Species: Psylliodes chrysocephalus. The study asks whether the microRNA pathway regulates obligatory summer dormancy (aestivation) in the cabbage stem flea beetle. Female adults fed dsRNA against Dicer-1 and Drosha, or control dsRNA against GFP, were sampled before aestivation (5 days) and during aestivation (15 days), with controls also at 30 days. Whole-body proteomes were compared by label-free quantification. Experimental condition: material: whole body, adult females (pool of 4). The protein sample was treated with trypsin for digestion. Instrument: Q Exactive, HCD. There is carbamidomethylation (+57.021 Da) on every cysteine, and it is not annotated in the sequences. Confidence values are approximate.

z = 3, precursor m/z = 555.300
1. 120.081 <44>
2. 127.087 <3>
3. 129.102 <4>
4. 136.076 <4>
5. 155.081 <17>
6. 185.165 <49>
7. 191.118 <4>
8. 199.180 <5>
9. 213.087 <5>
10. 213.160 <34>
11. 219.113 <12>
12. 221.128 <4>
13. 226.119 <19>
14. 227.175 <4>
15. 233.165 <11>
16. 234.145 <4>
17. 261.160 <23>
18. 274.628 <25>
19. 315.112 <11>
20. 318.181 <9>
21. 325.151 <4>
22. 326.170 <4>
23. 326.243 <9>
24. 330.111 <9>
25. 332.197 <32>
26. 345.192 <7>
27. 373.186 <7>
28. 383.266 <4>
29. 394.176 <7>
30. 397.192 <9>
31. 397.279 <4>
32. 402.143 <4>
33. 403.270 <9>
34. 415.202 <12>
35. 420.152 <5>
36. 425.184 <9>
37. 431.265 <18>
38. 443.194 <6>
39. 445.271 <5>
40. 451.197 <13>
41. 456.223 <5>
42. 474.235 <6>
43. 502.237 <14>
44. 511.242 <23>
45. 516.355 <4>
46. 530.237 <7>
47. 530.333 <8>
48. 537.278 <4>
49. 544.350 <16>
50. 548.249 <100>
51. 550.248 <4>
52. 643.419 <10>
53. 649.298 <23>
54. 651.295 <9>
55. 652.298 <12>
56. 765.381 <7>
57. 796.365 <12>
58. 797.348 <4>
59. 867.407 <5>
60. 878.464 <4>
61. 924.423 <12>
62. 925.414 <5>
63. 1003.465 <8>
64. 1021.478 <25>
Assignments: 234.145 y2 +SK, 394.176 y3 +C, 451.197 y4 +G, 548.249 y5 +P, 274.628 y5²⁺, 649.298 y6 +T, 325.151 y6²⁺, 796.365 y7 +F, 867.407 y8 +A, 924.423 y9 +G, 1021.478 y10 +P, 511.242 y10²⁺, 213.160 b2 +VI, 326.243 b3 +L, 544.350 b5 +FA, 643.419 b6 +V, 129.102 y1-H2O, 530.237 y5-H2O, 1003.465 y10-H2O, 502.237 y10-H2O²⁺, 185.165 a2, 516.355 a5, 127.087 internal-PG-CO, 155.081 internal-PG, 191.118 internal-FA-CO, 199.180 internal-IL-CO, 219.113 internal-FA, 226.119 internal-PGA, 227.175 internal-IL, 233.165 internal-LF-CO, 261.160 internal-LF, 315.112 internal-PGC, 318.181 internal-FAV, 332.197 internal-LFA, 373.186 internal-PGAF, 402.143 internal-PGCS, 431.265 internal-LFAV, 474.235 internal-PGAFT, 120.081 Imm-F
Ranked matches:
1. VILFAVPGAFTPGCSK (0.99)
Bond coverage: 12 of 15
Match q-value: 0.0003
Organism: Psylliodes chrysocephalus
Order taken from the database: V1-I2, F4-A5, S15-K16